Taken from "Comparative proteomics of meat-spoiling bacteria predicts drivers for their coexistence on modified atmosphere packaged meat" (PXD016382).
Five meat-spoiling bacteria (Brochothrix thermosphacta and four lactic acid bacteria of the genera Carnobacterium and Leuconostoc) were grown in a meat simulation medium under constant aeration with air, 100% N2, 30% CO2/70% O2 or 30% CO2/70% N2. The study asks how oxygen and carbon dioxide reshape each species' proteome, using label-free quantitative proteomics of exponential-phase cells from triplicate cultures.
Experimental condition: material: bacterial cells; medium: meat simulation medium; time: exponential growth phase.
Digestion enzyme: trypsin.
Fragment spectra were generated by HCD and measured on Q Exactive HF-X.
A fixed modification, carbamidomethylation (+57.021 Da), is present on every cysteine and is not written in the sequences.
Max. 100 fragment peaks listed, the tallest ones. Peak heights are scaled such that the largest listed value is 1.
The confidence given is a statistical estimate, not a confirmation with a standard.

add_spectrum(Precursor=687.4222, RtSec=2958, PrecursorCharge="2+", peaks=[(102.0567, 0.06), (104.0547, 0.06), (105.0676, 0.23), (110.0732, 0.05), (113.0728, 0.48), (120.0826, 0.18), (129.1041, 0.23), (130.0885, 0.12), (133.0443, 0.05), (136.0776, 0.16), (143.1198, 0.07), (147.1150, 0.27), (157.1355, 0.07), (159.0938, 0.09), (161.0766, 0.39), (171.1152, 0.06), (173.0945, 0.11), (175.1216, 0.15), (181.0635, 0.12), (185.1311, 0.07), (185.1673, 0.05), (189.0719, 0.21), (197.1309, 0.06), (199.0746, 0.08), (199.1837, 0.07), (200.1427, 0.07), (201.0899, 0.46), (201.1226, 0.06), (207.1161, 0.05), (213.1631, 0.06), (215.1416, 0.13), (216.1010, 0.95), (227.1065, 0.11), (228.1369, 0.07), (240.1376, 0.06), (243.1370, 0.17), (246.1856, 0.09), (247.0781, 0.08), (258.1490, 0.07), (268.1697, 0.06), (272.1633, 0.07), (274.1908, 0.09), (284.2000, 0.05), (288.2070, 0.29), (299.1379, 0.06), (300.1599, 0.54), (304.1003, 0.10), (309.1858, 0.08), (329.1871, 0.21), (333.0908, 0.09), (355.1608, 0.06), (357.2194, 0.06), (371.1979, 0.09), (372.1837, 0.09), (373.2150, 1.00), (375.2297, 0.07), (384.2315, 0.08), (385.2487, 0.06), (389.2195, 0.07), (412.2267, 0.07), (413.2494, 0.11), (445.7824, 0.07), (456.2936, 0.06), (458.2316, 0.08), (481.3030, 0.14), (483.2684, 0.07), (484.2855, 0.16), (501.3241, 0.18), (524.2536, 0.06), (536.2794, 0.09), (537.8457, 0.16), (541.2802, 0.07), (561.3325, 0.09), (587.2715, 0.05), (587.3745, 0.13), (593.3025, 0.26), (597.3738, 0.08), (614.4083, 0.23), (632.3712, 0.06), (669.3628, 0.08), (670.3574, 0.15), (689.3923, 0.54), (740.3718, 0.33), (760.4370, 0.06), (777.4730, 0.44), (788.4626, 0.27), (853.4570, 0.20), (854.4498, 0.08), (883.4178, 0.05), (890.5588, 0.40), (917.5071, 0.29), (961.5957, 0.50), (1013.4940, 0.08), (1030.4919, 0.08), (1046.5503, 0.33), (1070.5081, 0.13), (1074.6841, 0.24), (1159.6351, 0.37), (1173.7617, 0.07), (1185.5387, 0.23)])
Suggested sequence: AEVLALYLKPTR (confidence 99%)
Calculated monoisotopic mass: 1372.8078 Da
Explained intensity: 28%
Source protein: GNAT family N-acetyltransferase (CKN69_12030, A0A2R8A187)
Residues: 86-97
Protein's organism: Carnobacterium divergens
Observed mass: 1372.830 Da
Peaks accounted for: 175.1216 y1 | 501.3241 y4 | 614.4083 y5 | 777.4730 y6 | 890.5588 y7 | 445.7824 y7 2+ | 961.5957 y8 | 481.3030 y8 2+ | 1074.6841 y9 | 537.8457 y9 2+ | 1173.7617 y10 | 587.3745 y10 2+ | 201.0899 b2 | 300.1599 b3 | 413.2494 b4 | 484.2855 b5 | 597.3738 b6 | 760.4370 b7 | 173.0945 a2 | 272.1633 a3 | 385.2487 a4 | 284.2000 internal VLA | 102.0567 immonium E | 136.0776 immonium Y
Probable co-eluting peptide: GMDGCLFGYPEK [z=2] - 147.1150 y1 | 189.0719 b2 | 304.1003 b3 | 373.2150 y3 | 536.2794 y4 | 593.3025 y5 | 740.3718 y6 | 853.4570 y7 | 1013.4940 y8 | 1070.5081 y9 | 1185.5387 y10